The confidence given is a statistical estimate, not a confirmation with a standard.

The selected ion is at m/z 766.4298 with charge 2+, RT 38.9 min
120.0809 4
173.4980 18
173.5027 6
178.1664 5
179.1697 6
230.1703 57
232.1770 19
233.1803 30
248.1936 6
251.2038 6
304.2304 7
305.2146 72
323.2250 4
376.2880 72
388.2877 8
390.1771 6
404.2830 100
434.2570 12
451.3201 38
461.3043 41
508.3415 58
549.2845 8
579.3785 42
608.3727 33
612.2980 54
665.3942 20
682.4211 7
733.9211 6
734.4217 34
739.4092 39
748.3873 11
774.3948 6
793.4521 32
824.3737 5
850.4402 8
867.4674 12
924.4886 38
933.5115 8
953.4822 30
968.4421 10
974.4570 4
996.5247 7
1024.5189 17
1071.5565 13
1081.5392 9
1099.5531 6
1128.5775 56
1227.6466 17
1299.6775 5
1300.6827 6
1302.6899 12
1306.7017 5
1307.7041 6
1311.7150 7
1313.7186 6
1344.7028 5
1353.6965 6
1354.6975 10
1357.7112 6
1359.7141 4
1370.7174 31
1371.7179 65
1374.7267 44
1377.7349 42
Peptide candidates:
1. [+304.2071]-VGFGQC[+57.0215]AGK[+304.2071] (0.99)
Modifications: a TMTpro tag on the N-terminus, carbamidomethylation on C6 and a TMTpro tag on K9 | Monoisotopic mass: 1530.8474 Da | Precursor mass error: -1.5 ppm | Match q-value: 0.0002 | Protein: Fumarylacetoacetase (Fah, P25093) | Position in protein: 403-411 | Protein's organism: Rattus norvegicus | Measured neutral mass: 1530.845 Da | Order taken from the database: none
What each peak is:
- immonium F, 120.08
- whole tag, 305.21
- a(1), 376.29
- int. GFGQ, 390.18
- b(1), 404.28
- y(1), 451.32
- b(2), 461.30
- y(2), 508.34
- y(3), 579.38
- b(3), 608.37
- b(4), 665.39
- y(4), 739.41
- b(5), 793.45
- y(5)-NH3, 850.44
- y(5), 867.47
- y(6), 924.49
- b(6), 953.48
- a(7), 996.52
- b(7), 1024.52
- y(7), 1071.56
- b(8), 1081.54
- y(8), 1128.58

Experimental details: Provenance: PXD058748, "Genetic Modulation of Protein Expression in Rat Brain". Source organism: Rattus norvegicus. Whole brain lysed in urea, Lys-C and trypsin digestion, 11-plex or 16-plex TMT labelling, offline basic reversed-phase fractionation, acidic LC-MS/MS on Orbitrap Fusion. Cleaved with trypsin. These are HCD spectra acquired on Orbitrap Fusion.